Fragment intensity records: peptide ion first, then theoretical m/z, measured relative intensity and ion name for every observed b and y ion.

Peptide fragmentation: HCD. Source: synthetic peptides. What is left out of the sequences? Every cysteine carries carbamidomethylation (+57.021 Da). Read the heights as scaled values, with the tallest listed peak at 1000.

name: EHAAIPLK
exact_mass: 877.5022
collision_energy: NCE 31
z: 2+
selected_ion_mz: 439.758
msms:
- [147.1128, 620, "y1"]
- [267.1088, 580, "b2"]
- [357.2496, 1000, "y3"]
- [375.2371, 430, "y7(2+)"]
- [409.1830, 380, "b4"]
- [522.2671, 630, "b5"]
- [612.4079, 610, "y6"]

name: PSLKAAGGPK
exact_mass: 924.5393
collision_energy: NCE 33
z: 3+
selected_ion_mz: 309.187
msms:
- [147.1128, 200, "y1"]
- [185.0921, 330, "b2"]
- [213.6392, 10, "b4(2+)"]
- [244.1656, 700, "y2"]
- [249.1577, 50, "b5(2+)"]
- [284.6763, 10, "b6(2+)"]
- [298.1761, 70, "b3"]
- [301.1870, 400, "y3"]
- [314.6925, 90, "y7(2+)"]
- [358.2085, 750, "y4"]
- [371.2345, 20, "y8(2+)"]
- [414.7505, 20, "y9(2+)"]
- [426.2711, 60, "b4"]
- [429.2456, 670, "y5"]
- [497.3082, 30, "b5"]
- [500.2827, 1000, "y6"]
- [628.3777, 580, "y7"]
- [682.3882, 20, "b8"]
- [741.4617, 20, "y8"]

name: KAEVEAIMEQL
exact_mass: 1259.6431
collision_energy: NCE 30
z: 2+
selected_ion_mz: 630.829
msms:
- [132.1019, 150, "y1"]
- [200.1394, 40, "b2"]
- [260.1605, 300, "y2"]
- [329.1819, 60, "b3"]
- [389.2031, 60, "y3"]
- [428.2504, 110, "b4"]
- [436.7310, 50, "b8(2+)"]
- [501.2522, 60, "b9(2+)"]
- [520.2435, 70, "y4"]
- [557.2930, 120, "b5"]
- [628.3301, 330, "b6"]
- [633.3276, 10, "y5"]
- [741.4141, 1000, "b7"]
- [872.4546, 550, "b8"]
- [1001.4972, 320, "b9"]
- [1129.5558, 90, "b10"]

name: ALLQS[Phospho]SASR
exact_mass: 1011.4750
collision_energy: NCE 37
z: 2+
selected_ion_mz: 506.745
msms:
- [175.1190, 480, "y1"]
- [185.1284, 1000, "b2"]
- [262.1510, 300, "y2"]
- [298.2125, 90, "b3"]
- [333.1881, 280, "y3"]
- [358.1422, 140, "y6(2+)"]
- [414.6842, 120, "y7(2+)"]
- [420.2201, 540, "y4"]
- [471.2262, 100, "y8(2+)"]
- [587.2185, 350, "y5"]
- [715.2770, 40, "y6"]
- [828.3611, 190, "y7"]

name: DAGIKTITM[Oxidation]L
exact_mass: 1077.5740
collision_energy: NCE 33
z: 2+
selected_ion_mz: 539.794
msms:
- [132.1019, 317, "y1"]
- [187.0713, 857, "b2"]
- [244.0928, 1000, "b3"]
- [279.1373, 714, "y2"]
- [357.1768, 333, "b4"]
- [380.1850, 365, "y3"]
- [400.7292, 48, "b8(2+)"]
- [474.2469, 63, "b9(2+)"]
- [485.2718, 79, "b5"]
- [493.2690, 32, "y4"]
- [586.3195, 365, "b6"]
- [594.3167, 63, "y5"]
- [699.4036, 286, "b7"]
- [722.4117, 556, "y6"]
- [800.4512, 286, "b8"]
- [835.4957, 63, "y7"]
- [892.5172, 317, "y8"]
- [947.4866, 95, "b9"]

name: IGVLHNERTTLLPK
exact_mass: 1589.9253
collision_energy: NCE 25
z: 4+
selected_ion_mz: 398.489
msms:
- [147.1128, 30, "y1"]
- [171.1128, 10, "b2"]
- [244.1656, 170, "y2"]
- [270.1812, 10, "b3"]
- [357.2496, 20, "y3"]
- [403.5630, 70, "y10(3+)"]
- [441.2578, 200, "y11(3+)"]
- [474.2805, 70, "y12(3+)"]
- [479.2900, 10, "y8(2+)"]
- [493.2877, 1000, "y13(3+)"]
- [536.3115, 90, "y9(2+)"]
- [561.3067, 170, "b10(2+)"]
- [604.8409, 220, "y10(2+)"]
- [617.8488, 190, "b11(2+)"]
- [661.3830, 230, "y11(2+)"]
- [1121.6062, 10, "b10"]

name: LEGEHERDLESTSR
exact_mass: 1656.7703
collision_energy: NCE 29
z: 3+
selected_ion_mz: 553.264
msms:
- [175.1190, 20, "y1"]
- [243.1339, 80, "b2"]
- [300.1554, 20, "b3"]
- [450.2307, 60, "y4"]
- [482.2463, 40, "y8(2+)"]
- [483.7174, 40, "b8(2+)"]
- [540.2595, 10, "b9(2+)"]
- [546.7676, 70, "y9(2+)"]
- [579.2733, 30, "y5"]
- [604.7808, 10, "b10(2+)"]
- [615.2971, 180, "y10(2+)"]
- [679.8184, 40, "y11(2+)"]
- [692.3574, 40, "y6"]
- [708.3291, 1000, "y12(2+)"]
- [772.8504, 540, "y13(2+)"]
- [807.3843, 10, "y7"]
- [966.4276, 10, "b8"]

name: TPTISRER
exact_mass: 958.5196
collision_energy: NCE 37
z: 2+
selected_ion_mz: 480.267
msms:
- [175.1190, 1000, "y1"]
- [199.1077, 240, "b2"]
- [300.1554, 60, "b3"]
- [304.1616, 50, "y2"]
- [330.6930, 50, "y5(2+)"]
- [381.2169, 100, "y6(2+)"]
- [429.7432, 820, "y7(2+)"]
- [547.2947, 140, "y4"]
- [656.3726, 50, "b6"]
- [660.3787, 150, "y5"]
- [761.4265, 180, "y6"]
- [785.4152, 60, "b7"]

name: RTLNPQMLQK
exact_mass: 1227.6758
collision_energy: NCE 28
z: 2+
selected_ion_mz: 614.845
msms:
- [147.1128, 320, "y1"]
- [275.1714, 290, "y2"]
- [291.6715, 40, "b5(2+)"]
- [355.7008, 360, "b6(2+)"]
- [371.2401, 50, "b3"]
- [388.2554, 210, "y3"]
- [421.2211, 350, "b7(2+)"]
- [477.7631, 110, "b8(2+)"]
- [485.2831, 490, "b4"]
- [519.2960, 150, "y4"]
- [541.7924, 40, "b9(2+)"]
- [710.3944, 660, "b6"]
- [744.4073, 210, "y6"]
- [841.4349, 840, "b7"]
- [858.4502, 40, "y7"]
- [954.5189, 1000, "b8"]
- [971.5342, 60, "y8"]
- [1072.5819, 40, "y9"]
- [1082.5775, 660, "b9"]

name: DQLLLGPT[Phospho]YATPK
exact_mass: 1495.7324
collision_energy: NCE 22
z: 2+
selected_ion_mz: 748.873
msms:
- [147.1128, 20, "y1"]
- [244.0928, 250, "b2"]
- [244.1656, 190, "y2"]
- [345.2133, 120, "y3"]
- [357.1768, 470, "b3"]
- [416.2504, 20, "y4"]
- [470.2609, 520, "b4"]
- [514.2466, 20, "y9(2+)"]
- [570.7886, 30, "y10(2+)"]
- [583.3450, 390, "b5"]
- [627.3307, 100, "y11(2+)"]
- [640.3665, 130, "b6"]
- [691.3600, 20, "y12(2+)"]
- [857.3804, 210, "y7"]
- [914.4019, 1000, "y8"]
- [1027.4860, 560, "y9"]
- [1140.5701, 190, "y10"]
- [1152.5337, 30, "b10"]

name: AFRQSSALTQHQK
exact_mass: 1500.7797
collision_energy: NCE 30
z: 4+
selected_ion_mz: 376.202
msms:
- [147.1128, 200, "y1"]
- [188.1106, 20, "b3(2+)"]
- [206.6188, 20, "y3(2+)"]
- [219.1128, 40, "b2"]
- [275.1714, 190, "y2"]
- [321.1719, 280, "y5(2+)"]
- [375.2139, 140, "b3"]
- [377.7140, 250, "y6(2+)"]
- [412.2303, 600, "y3"]
- [413.2325, 200, "y7(2+)"]
- [428.5653, 30, "y11(3+)"]
- [431.2325, 20, "b8(2+)"]
- [456.7485, 70, "y8(2+)"]
- [477.5881, 30, "y12(3+)"]
- [500.2645, 30, "y9(2+)"]
- [503.2725, 120, "b4"]
- [540.2889, 180, "y4"]
- [590.3045, 80, "b5"]
- [641.3365, 1000, "y5"]
- [642.3444, 290, "y11(2+)"]
- [677.3365, 570, "b6"]
- [678.3444, 160, "b12(2+)"]
- [748.3737, 90, "b7"]
- [754.4206, 290, "y6"]
- [825.4577, 70, "y7"]

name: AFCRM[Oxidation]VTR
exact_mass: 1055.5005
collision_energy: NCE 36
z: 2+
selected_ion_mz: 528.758
msms:
- [175.1190, 1000, "y1"]
- [219.1128, 222, "b2"]
- [276.1666, 198, "y2"]
- [375.2350, 161, "y3"]
- [379.1435, 86, "b3"]
- [493.2390, 25, "y7(2+)"]
- [522.2704, 86, "y4"]
- [535.2446, 185, "b4"]
- [682.2800, 37, "b5"]
- [781.3484, 37, "b6"]
- [882.3961, 25, "b7"]

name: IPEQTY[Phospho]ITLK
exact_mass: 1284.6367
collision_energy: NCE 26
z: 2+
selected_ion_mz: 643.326
msms:
- [147.1128, 30, "y1"]
- [211.1441, 30, "b2"]
- [260.1969, 20, "y2"]
- [340.1867, 20, "b3"]
- [361.2445, 20, "y3"]
- [468.2453, 10, "b4"]
- [586.7836, 1000, "y9(2+)"]
- [717.3583, 20, "y5"]
- [812.3226, 20, "b6"]
- [818.4059, 50, "y6"]
- [925.4067, 10, "b7"]
- [946.4645, 30, "y7"]
- [1026.4543, 20, "b8"]
- [1075.5071, 50, "y8"]
- [1139.5385, 10, "b9"]
- [1172.5599, 30, "y9"]

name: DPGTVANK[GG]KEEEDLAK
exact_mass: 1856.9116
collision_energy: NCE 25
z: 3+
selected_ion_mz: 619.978
msms:
- [147.1128, 61, "y1"]
- [213.0870, 183, "b2"]
- [218.1499, 37, "y2"]
- [270.1085, 110, "b3"]
- [331.2340, 85, "y3"]
- [371.1561, 207, "b4"]
- [446.2609, 24, "y4"]
- [470.2245, 61, "b5"]
- [481.2455, 24, "y8(2+)"]
- [513.2723, 24, "b9(2+)"]
- [541.2617, 49, "b6"]
- [575.3035, 24, "y5"]
- [577.7936, 12, "b10(2+)"]
- [602.3144, 98, "y9(2+)"]
- [659.3359, 146, "y10(2+)"]
- [694.8544, 622, "y11(2+)"]
- [704.3461, 49, "y6"]
- [706.8362, 24, "b12(2+)"]
- [744.3887, 781, "y12(2+)"]
- [764.3497, 37, "b13(2+)"]
- [794.9125, 354, "y13(2+)"]
- [820.8917, 24, "b14(2+)"]
- [823.4232, 1000, "y14(2+)"]
- [833.3887, 85, "y7"]
- [856.4103, 49, "b15(2+)"]
- [871.9496, 49, "y15(2+)"]
- [961.4836, 37, "y8"]